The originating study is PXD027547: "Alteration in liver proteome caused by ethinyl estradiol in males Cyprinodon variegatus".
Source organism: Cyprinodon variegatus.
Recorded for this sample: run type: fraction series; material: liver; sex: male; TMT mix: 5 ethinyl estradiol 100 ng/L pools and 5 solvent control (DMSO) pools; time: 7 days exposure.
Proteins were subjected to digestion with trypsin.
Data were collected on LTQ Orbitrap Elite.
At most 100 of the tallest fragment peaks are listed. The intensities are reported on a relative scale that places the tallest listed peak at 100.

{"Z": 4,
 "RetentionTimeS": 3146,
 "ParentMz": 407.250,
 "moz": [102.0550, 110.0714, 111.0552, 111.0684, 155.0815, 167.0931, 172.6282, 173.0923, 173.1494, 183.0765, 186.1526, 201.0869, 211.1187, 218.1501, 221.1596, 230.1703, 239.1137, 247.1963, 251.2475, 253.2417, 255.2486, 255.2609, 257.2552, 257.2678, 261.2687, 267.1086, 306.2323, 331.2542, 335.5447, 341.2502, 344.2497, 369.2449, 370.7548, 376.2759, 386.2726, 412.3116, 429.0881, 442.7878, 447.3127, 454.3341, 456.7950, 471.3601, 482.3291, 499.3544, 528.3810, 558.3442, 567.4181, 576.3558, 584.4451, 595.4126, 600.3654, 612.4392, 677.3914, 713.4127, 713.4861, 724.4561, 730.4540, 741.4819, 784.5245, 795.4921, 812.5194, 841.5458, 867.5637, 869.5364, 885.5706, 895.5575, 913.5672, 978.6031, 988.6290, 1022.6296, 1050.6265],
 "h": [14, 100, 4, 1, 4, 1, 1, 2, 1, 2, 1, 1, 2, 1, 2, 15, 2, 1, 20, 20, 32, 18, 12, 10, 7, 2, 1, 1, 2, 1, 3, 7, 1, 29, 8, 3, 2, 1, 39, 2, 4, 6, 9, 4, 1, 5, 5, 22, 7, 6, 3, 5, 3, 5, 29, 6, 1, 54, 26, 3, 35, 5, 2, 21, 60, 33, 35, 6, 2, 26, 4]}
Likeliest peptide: [+229.1629]-RLIEATHEAK[+229.1629]
Assignment confidence: near certain, 99%
Calculated mass: 1624.9666 Da; Bonds covered: 9 of 9; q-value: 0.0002; Taxon: Cyprinodon variegatus; Observed mass: 1624.971 Da
Matched peaks: 376.28 y1 | 447.31 y2 | 576.36 y3 | 713.41 y4 | 386.27 b1 | 499.35 b2 | 612.44 b3 | 741.48 b4 | 812.52 b5 | 913.57 b6 | 1050.63 b7 | 558.34 y3-18 | 482.33 b2-17 | 595.41 b3-17 | 724.46 b4-17 | 795.49 b5-17 | 895.56 b6-18 | 471.36 a2 | 584.45 a3 | 713.49 a4 | 784.52 a5 | 885.57 a6 | 1022.63 a7 | 155.08 internal AT-18 | 173.09 internal AT | 183.08 internal EA-18 | 201.09 internal EA | 211.12 internal TH-28 | 239.11 internal TH | 267.11 internal HE | 102.06 imm. E | 110.07 imm. H | 230.17 tag ion